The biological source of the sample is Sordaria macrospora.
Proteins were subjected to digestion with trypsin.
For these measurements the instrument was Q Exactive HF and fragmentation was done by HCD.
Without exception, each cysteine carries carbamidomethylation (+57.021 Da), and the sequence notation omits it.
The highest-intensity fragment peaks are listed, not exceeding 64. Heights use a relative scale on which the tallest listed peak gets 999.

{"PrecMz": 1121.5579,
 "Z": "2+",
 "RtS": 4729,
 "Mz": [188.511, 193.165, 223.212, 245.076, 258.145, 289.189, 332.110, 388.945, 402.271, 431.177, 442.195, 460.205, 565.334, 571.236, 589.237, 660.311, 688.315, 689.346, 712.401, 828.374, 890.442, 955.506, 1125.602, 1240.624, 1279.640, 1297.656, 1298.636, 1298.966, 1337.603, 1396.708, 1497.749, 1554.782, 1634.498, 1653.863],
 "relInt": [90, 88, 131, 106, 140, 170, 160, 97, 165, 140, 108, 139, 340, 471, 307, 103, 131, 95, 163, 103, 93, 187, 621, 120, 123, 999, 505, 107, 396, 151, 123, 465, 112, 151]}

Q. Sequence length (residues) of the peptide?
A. Residues: 22.

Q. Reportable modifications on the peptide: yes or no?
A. Reportable modification: yes; deamidation on N12.

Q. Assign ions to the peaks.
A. {"289.19": "y3", "402.27": "y4", "565.33": "y5", "712.40": "y6", "955.51": "y8", "1125.60": "y10", "1240.62": "y11", "1297.66": "y12", "1396.71": "y13", "1497.75": "y14", "1554.78": "y15", "1653.86": "y16", "258.15": "b3", "460.21": "b5", "589.24": "b6", "688.32": "b7", "442.20": "b5-H2O", "571.24": "b6-H2O", "828.37": "b9-H2O", "245.08": "DE internal", "332.11": "SDE internal", "431.18": "VSDE internal"}

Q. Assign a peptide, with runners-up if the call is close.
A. TGVSDEVGTVGN[+0.9840]GLGWFYLAAK
Conf.: secure